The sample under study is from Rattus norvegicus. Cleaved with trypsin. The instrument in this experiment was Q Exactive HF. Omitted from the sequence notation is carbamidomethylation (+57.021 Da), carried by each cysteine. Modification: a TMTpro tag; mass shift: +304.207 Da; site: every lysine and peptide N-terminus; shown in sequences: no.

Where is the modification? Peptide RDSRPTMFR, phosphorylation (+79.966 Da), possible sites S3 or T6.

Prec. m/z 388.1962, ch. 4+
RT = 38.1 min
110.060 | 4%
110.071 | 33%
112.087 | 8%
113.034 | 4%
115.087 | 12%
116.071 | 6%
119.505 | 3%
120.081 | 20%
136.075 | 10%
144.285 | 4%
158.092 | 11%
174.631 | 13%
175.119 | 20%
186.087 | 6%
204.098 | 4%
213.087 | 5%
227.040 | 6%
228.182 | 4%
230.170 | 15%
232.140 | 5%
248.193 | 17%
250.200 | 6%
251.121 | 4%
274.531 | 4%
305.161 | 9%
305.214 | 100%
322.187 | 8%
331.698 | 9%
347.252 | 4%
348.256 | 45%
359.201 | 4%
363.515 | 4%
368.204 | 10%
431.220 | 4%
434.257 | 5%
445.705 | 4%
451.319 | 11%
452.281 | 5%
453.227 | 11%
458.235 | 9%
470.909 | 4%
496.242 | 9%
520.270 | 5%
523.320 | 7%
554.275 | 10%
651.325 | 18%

A modification at S3 accounts for y4 at 554.275 and y5 at 651.325, whereas one at T6 does not. The position is S3, as in RDS(ph)RPTMFR.

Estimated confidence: 99%
Ions assigned: 175.119 y1 | 322.187 y2 | 453.227 y3 | 554.275 y4 | 651.325 y5 | 158.092 y1-NH3 | 305.161 y2-NH3 | 496.242 y8-H3PO4++ | 112.087 R-NH3 immonium | 120.081 F immonium | 305.214 intact tag